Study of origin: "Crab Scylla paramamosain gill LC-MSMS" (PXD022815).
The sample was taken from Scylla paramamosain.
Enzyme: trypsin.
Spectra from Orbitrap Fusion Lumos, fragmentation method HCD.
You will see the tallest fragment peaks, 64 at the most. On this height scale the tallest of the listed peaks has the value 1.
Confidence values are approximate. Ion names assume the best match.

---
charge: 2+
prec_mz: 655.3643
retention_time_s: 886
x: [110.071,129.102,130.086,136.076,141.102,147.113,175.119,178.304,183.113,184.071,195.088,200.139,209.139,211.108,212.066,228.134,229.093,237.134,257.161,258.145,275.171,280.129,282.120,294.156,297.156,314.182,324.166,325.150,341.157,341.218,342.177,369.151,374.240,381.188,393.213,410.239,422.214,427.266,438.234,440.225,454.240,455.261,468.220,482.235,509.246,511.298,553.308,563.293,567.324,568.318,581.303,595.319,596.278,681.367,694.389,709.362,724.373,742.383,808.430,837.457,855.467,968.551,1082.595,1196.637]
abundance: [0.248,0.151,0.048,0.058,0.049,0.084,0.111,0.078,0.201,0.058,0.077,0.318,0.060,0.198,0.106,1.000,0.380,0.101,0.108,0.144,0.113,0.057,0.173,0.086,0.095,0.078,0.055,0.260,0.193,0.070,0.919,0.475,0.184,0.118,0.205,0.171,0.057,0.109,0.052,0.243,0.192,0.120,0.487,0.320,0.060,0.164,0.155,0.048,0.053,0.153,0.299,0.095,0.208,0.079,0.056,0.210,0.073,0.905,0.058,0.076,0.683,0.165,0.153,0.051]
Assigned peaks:
y1 +K	147.113
y2 +Q	275.171
y3 +V	374.240
y4 +H	511.298
y5 +G	568.318
y7 +SS	742.383
y8 +I	855.467
y9 +L	968.551
y10 +N	1082.595
y11 +N	1196.637
b2 +IN	228.134
b3 +N	342.177
b4 +L	455.261
y1-H2O	129.102
y1-NH3	130.086
y2-H2O	257.161
y2-NH3	258.145
y7-H2O	724.373
y8-H2O	837.457
b2-NH3	211.108
b3-H2O	324.166
b3-NH3	325.150
b4-NH3	438.234
a2	200.139
a3	314.182
a4	427.266
int GH	195.088
int HV-CO	209.139
int NN	229.093
int HV	237.134
int SGH	282.120
int GHV	294.156
int NLI	341.218
int SSGH	369.151
int SGHV	381.188
int GHVQ	422.214
Imm-H	110.071
Putative peptide: INNLISSGHVQK (99%)
Calculated mass: 1308.7150 Da | Precursor error: -0.7 ppm | Bond coverage: 10 of 11 | Precursor neutral mass: 1308.714 Da